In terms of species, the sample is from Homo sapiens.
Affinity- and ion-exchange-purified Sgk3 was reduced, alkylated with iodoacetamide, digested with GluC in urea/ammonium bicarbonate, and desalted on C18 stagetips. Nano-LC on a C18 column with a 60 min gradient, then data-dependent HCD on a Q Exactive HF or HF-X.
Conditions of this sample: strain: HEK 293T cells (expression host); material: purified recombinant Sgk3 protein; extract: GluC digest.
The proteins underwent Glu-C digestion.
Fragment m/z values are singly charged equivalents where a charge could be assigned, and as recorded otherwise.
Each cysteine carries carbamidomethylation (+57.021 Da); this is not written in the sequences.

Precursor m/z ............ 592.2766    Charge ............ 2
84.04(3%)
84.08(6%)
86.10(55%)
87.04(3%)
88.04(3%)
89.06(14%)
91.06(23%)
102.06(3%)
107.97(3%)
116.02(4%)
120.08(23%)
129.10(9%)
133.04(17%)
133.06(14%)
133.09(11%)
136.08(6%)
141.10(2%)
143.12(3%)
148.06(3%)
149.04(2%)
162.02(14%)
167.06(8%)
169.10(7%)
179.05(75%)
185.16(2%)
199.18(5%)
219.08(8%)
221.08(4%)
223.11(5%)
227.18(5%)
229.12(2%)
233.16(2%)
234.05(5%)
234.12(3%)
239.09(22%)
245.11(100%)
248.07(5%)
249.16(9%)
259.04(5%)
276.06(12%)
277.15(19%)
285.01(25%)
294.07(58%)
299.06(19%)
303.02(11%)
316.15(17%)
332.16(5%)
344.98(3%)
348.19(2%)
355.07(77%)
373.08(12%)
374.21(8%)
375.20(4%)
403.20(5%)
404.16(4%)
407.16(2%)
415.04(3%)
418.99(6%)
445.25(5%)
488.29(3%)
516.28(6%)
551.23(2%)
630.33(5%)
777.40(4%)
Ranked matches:
1. LLM[+15.9949]AANFLDC - high, 99%
Mods: oxidation on M3
Calculated monoisotopic mass: 1182.5413 Da
Precursor error: -2.3 ppm
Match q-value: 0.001
Protein: Elongin-C (ELOC, Q15369)
Location: 103-112
Taxon: Homo sapiens
Measured neutral mass: 1182.539 Da
Order taken from the database: none
Fragment ions:
mz,ion
86.10,imm(L/I)
88.04,imm(D)
120.08,imm(F)
133.04,imm(C(cam))
179.05,y1
199.18,a2
227.18,b2
276.06,y2-H2O
294.07,y2
332.16,int(LM[+15.9949]A)
374.21,b3
375.20,int(NFL)
403.20,int(LM[+15.9949]AA)
404.16,int(M[+15.9949]AAN)
407.16,y3
445.25,b4
488.29,a5
516.28,b5
630.33,b6
777.40,b7